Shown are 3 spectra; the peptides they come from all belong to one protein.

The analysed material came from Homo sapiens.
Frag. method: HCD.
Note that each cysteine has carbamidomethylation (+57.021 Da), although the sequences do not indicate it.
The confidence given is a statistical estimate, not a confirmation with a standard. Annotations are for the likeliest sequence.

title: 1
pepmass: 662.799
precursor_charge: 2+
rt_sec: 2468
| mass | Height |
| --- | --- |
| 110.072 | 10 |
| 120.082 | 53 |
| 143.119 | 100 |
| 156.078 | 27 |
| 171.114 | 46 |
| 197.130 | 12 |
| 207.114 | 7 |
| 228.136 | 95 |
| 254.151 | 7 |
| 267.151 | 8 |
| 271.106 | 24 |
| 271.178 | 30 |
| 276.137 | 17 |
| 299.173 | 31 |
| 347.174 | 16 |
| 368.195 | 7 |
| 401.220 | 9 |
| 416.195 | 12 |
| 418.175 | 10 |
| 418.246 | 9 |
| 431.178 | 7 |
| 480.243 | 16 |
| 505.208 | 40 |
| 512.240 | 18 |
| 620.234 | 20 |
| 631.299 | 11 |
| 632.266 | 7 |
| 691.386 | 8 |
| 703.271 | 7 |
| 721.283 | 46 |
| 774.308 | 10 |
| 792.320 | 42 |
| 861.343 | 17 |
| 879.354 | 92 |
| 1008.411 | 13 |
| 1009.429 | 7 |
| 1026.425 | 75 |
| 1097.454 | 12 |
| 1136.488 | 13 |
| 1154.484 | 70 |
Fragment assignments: y1 at 156.078, y2 at 271.106, y3 at 418.175, y4 at 505.208, y5 at 620.234, y6 at 721.283, y7 at 792.320, y8 at 879.354, y9 at 1026.425, y10 at 1097.454, y11 at 1154.484, b2 at 171.114, b3 at 228.136, b4 at 299.173, y6-H2O at 703.271, y7-H2O at 774.308, y8-H2O at 861.343, y8-H2O++ at 431.178, y9-H2O at 1008.411, a2 at 143.119, a4 at 271.178, internal GAF at 276.137, immonium H at 110.072, immonium F at 120.082
Sequences that fit:
  AVGAFSATDSFDH (very high)

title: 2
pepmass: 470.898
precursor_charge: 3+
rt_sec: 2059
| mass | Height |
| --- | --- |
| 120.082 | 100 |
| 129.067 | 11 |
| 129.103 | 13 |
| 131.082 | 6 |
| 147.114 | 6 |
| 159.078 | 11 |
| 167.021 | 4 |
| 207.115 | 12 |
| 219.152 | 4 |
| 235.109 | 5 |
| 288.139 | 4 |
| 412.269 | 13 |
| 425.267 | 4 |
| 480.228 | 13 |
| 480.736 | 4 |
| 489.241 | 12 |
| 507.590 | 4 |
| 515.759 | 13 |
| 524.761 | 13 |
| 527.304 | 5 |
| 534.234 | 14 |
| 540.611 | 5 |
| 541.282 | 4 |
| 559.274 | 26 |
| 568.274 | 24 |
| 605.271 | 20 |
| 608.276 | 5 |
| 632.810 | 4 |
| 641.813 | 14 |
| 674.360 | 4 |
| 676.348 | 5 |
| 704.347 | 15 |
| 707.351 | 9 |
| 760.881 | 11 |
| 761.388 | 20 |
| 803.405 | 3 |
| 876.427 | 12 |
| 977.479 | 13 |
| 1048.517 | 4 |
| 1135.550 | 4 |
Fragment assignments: y1 at 147.114, y3 at 412.269, y4 at 527.304, y5 at 674.360, y6 at 761.388, y7 at 876.427, y8 at 977.479, y8++ at 489.241, y9 at 1048.517, y9++ at 524.761, y10 at 1135.550, y10++ at 568.274, y11++ at 641.813, b2 at 129.067, y1-H2O at 129.103, y8-H2O++ at 480.228, y8-NH3++ at 480.736, y9-H2O++ at 515.759, y10-H2O++ at 559.274, y11-H2O++ at 632.810, internal SA-CO at 131.082, internal SA at 159.078, internal FS-CO at 207.115, internal FS at 235.109, immonium F at 120.082
Sequences that fit:
  GAFSATDSFDHKK (very high)

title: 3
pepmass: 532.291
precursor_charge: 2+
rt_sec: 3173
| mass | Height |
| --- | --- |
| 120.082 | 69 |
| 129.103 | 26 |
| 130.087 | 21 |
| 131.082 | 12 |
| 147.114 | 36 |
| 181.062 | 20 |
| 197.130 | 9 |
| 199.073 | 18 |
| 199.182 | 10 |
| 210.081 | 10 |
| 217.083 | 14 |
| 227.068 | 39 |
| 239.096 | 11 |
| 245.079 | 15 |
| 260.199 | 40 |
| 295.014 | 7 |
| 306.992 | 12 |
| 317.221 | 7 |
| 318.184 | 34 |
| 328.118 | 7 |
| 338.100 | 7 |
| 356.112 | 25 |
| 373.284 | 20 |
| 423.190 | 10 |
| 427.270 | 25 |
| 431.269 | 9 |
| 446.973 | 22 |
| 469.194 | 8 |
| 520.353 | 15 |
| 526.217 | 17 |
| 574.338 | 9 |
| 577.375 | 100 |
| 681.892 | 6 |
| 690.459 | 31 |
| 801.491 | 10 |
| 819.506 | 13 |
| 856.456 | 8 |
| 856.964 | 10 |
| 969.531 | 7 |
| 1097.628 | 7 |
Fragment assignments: y1 at 147.114, y2 at 260.199, y3 at 373.284, y4 at 520.353, y5 at 577.375, y6 at 690.459, y7 at 819.506, b2 at 245.079, y1-H2O at 129.103, y1-NH3 at 130.087, y7-H2O at 801.491, b2-H2O at 227.068, b3-H2O at 356.112, b4-H2O at 469.194, b5-H2O at 526.217, a2 at 217.083, internal LGF at 318.184, internal LGFI at 431.269, immonium F at 120.082
Sequences that fit:
  EDELGFILK (very high)

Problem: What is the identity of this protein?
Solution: Parvalbumin alpha (PVALB, P20472).

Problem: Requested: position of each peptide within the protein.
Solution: AVGAFSATDSFDH (15-27), GAFSATDSFDHKK (17-29), EDELGFILK (61-69).

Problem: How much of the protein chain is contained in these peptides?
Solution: 22% coverage, from 24 of 110 residues.